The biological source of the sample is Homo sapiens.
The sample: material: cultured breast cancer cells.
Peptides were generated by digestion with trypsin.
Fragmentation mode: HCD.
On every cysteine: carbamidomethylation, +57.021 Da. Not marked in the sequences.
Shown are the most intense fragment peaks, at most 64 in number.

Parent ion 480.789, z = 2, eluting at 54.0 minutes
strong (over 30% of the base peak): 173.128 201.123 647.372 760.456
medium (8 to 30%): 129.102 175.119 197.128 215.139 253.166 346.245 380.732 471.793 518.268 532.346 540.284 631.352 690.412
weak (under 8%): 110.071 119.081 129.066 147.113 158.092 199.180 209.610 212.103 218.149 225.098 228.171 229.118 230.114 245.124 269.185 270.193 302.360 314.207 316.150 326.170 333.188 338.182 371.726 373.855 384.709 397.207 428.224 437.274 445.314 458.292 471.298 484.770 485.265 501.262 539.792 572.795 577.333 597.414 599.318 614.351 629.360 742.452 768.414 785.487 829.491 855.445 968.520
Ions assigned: 147.113: y1, 218.149: y2, 346.245: y3, 445.314: y4, 532.346: y5, 647.372: y6, 760.456: y7, 380.732: y7++, 437.274: y8++, 201.123: b2, 314.207: b3, 129.102: y1-H2O, 629.360: y6-H2O, 742.452: y7-H2O, 371.726: y7-H2O++, 173.128: a2, 228.171: internal VK, 229.118: internal LD, 316.150: internal LDS
Rank 1: SLLDSVKAK
Estimated confidence: 99%
Mods: none; Monoisotopic mass: 959.5651 Da; Intensity explained: 61%; Bonds covered: 8 of 8; Organism: Homo sapiens